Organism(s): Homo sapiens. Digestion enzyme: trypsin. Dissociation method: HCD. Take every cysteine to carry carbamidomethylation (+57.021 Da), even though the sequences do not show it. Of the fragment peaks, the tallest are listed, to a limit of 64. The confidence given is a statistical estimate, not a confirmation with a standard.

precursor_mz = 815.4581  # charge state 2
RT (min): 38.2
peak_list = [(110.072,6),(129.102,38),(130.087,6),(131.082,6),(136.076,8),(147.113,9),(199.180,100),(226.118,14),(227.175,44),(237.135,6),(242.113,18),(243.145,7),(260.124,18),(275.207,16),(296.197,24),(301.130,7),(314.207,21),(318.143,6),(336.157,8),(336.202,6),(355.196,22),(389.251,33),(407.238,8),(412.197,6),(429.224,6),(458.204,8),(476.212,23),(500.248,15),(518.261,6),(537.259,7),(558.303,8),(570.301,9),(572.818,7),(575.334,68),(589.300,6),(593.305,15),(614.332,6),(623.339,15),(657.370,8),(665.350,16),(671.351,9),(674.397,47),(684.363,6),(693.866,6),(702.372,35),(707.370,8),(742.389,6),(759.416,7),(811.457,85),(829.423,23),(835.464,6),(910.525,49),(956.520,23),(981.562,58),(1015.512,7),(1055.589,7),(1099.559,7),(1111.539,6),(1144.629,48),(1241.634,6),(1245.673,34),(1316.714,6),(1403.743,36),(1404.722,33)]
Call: LLSATYAVHVWNKK (confidence 99%)
PTMs: none
Calculated monoisotopic mass: 1628.9039 Da
Explained intensity: 78%
Taxon: Homo sapiens
Neutral mass: 1628.902 Da
Order taken from the database: none
Peak assignments:
110.072  immonium H
129.102  y1-H2O
130.087  y1-NH3
136.076  immonium Y
147.113  y1
199.180  a2
227.175  b2
237.135  int VH
242.113  int SAT-H2O
243.145  int NK
260.124  int SAT
275.207  y2
296.197  b3-H2O
301.130  int WN
314.207  b3
318.143  int ATY-H2O
336.157  int ATY
336.202  int VHV
389.251  y3
407.238  int AVHV
429.224  int WNK
537.259  int HVWN
558.303  y4-NH3
572.818  y9^2+
575.334  y4
614.332  y10-H2O^2+
623.339  y10^2+
657.370  y5-NH3
674.397  y5
693.866  y12-NH3^2+
702.372  y12^2+
811.457  y6
910.525  y7
956.520  b9
981.562  y8
1055.589  b10
1144.629  y9
1245.673  y10
1316.714  y11
1403.743  y12